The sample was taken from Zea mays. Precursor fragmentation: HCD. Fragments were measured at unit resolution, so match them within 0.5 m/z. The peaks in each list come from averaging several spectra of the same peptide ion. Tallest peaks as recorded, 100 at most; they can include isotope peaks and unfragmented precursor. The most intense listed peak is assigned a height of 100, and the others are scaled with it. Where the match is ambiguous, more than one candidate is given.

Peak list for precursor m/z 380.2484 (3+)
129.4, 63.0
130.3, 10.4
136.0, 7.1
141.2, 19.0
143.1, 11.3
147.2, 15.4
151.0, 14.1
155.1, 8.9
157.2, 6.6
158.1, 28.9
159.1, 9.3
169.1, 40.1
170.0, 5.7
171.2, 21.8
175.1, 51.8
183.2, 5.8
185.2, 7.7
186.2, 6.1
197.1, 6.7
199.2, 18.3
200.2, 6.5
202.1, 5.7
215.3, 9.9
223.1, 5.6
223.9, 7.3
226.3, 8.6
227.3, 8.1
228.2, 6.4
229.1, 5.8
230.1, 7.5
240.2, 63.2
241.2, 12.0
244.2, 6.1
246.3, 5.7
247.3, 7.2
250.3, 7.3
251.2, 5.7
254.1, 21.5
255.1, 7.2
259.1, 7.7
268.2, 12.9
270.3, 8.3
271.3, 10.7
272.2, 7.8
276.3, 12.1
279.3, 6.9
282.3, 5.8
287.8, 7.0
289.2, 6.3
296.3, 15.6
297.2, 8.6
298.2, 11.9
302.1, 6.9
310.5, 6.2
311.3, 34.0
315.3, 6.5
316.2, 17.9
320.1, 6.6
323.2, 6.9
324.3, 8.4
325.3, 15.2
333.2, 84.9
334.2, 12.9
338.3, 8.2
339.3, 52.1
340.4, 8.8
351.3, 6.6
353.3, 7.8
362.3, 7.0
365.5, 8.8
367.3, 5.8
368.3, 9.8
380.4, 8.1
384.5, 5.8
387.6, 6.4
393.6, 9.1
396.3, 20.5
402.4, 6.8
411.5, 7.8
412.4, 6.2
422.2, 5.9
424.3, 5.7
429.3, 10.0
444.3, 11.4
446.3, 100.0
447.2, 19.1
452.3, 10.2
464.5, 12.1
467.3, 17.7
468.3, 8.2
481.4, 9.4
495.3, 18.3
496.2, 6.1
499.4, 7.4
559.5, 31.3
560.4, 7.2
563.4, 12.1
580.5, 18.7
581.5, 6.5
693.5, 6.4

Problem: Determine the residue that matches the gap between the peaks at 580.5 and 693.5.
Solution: A gap of 113.0 fits leucine or isoleucine (L/I), residue mass 113.1.

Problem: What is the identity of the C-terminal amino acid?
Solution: R, that is, arginine.

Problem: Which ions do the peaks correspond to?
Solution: y1 +R at 175.1; y2 +T at 276.3; y3 +G at 333.2; y4 +L at 446.3; y5 +I at 559.5; y7^2 +AV at 365.5; b3 +LKP at 339.3; b5 +AA at 481.4; b6 +V at 580.5; b7 +I at 693.5; y1-H2O at 157.2; y3-NH3 at 316.2; y4-NH3 at 429.3; a3 at 311.3; y4 13C at 447.2; y5 13C at 560.4; b6 13C at 581.5

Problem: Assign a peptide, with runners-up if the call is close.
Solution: LKPAAVILGTR
Confidence in the match: confident, 99%

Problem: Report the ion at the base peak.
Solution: The peak at m/z 446.3 is assigned to y4, which represents the last 4 residues (LGTR), charge 1+.

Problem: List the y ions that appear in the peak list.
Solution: y1, y2, y3, y4, y5 and y7.

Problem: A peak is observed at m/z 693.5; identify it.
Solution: Peak m/z 693.5 -> b7: the first 7 residues (LKPAAVI), charge 1+.